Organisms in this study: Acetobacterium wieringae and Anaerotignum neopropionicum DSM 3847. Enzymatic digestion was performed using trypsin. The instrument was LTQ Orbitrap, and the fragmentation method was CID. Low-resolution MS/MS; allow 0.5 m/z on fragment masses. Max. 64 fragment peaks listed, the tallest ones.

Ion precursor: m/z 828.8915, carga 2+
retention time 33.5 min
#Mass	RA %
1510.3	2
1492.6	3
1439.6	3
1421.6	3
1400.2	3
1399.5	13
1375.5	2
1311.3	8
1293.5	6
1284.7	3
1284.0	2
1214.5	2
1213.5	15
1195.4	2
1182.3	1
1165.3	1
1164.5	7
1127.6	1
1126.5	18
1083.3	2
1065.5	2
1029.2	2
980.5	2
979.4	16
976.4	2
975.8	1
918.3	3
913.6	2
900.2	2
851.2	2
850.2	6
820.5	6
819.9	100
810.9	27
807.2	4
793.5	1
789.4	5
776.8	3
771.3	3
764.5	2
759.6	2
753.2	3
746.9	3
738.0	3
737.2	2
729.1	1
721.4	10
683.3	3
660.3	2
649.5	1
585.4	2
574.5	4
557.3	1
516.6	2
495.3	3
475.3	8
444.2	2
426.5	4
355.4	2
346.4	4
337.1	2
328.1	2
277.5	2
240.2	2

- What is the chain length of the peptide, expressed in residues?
  A total of 14 residues.

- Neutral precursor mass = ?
  A neutral mass of 1655.768 Da follows from (m/z − 1.00728) × 2.

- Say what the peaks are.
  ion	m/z
y4	475.3
y5 +V	574.5
y6 +F	721.4
y7 +E	850.2
y8 +E	979.4
y9 +F	1126.5
y10 +S	1213.5
y11 +A	1284.7
y12 +D	1399.5
y13 2+ +K	764.5
b7	807.2
b9 +EF	1083.3
b12 +VEQ	1439.6
y10-H2O	1195.4
b7-H2O	789.4
b8-H2O	918.3
b9-H2O	1065.5
b10-H2O	1164.5
b11-H2O	1293.5
b12-H2O	1421.6
b13-H2O	1492.6
parent-H2O 2+	819.9
y7 13C	851.2
y8 13C	980.5
y9 13C	1127.6
y10 13C	1214.5

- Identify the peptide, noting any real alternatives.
  EKDASFEEFVEQAK, 99%

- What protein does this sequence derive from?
  Thiamine-phosphate synthase (thiE, A0A136WHI1, Anaerotignum neopropionicum), residues 43 to 56.

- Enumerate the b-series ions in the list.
  b7, b9 and b12.